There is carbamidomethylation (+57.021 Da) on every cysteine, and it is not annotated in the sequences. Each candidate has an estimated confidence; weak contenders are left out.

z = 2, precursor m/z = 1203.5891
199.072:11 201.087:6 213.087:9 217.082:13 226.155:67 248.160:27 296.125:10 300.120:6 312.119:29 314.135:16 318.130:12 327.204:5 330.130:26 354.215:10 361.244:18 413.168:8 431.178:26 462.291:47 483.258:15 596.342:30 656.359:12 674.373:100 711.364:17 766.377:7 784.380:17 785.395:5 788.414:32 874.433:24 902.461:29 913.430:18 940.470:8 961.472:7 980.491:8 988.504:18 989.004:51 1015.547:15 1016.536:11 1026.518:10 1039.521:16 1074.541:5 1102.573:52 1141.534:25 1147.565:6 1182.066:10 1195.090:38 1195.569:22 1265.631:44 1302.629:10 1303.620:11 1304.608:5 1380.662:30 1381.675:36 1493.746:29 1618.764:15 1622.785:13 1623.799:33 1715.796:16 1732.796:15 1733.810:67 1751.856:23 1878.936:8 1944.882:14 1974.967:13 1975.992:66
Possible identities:
1. (ac)-ASETPKQEIDYSLNNPDTLTK, probability 99%
Modifications: acetylation on the N-terminus
Calculated monoisotopic mass: 2405.1598 Da
Mass error: +1.6 ppm
Share of listed intensity explained: 81%
Bonds covered: 16 of 20
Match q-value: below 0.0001
Order taken from the database: A1-S2, K6-Q7, P16-D17, T20-K21
Peak identities: 199.072 [internal-SE-18] | 201.087 [b2] | 213.087 [internal-PD] | 217.082 [internal-SE] | 226.155 [internal-PK] | 248.160 [y2] | 296.125 [internal-PDT-18] | 300.120 [internal-SET-18] | 312.119 [b3-18] | 314.135 [internal-PDT] | 318.130 [internal-SET] | 327.204 [internal-TPK] | 330.130 [b3] | 354.215 [internal-PKQ] | 361.244 [y3] | 413.168 [b4-18] | 431.178 [b4] | 462.291 [y4] | 483.258 [internal-PKQE] | 596.342 [internal-PKQEI] | 656.359 [y6-18] | 674.373 [y6] | 711.364 [internal-PKQEID] | 766.377 [b7-18] | 784.380 [b7] | 788.414 [y7] | 902.461 [y8] | 913.430 [b8] | 988.504 [y17^2] | 1015.547 [y9] | 1026.518 [b9] | 1102.573 [y10] | 1141.534 [b10] | 1195.090 [precursor-17^2] | 1265.631 [y11] | 1304.608 [b11] | 1380.662 [y12] | 1381.675 [y12 isotope] | 1493.746 [y13] | 1618.764 [b14] | 1622.785 [y14] | 1715.796 [b15-17] | 1732.796 [b15] | 1733.810 [y15-17] | 1878.936 [y16] | 1944.882 [b17] | 1975.992 [y17]

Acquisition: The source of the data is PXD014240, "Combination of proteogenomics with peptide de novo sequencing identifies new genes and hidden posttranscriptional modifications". The sample under study is from Sordaria macrospora. Experimental condition: strain: R19027 (wild type); genotype: wild type; genome: PRJNA391581; material: mycelium; time: 7 days; medium: BMM liquid medium; method: trypsin digestion, pH 8. The digest was prepared with trypsin.